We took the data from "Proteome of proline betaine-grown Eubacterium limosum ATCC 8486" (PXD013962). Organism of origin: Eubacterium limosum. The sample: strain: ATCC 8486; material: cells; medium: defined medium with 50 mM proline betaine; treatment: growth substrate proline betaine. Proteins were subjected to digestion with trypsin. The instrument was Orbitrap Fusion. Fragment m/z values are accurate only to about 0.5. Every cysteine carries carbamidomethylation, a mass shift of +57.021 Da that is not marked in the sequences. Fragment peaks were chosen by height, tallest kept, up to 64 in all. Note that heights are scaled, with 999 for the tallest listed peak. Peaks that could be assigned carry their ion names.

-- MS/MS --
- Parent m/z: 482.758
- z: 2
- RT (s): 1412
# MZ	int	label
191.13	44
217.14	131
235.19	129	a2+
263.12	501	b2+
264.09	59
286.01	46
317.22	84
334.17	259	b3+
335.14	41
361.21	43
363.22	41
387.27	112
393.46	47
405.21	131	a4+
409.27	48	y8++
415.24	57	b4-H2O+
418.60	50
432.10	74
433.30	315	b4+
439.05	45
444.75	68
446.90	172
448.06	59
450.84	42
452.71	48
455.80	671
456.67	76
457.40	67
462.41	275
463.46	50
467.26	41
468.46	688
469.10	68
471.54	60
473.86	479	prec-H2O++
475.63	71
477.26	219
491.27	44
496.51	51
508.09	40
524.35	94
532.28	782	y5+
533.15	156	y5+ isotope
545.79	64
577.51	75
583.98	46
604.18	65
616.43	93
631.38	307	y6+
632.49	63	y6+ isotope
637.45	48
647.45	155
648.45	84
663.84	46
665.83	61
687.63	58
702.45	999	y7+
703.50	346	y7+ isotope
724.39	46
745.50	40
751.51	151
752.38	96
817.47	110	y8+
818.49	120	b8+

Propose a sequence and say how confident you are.
FDAVSNALK (firm, 99%)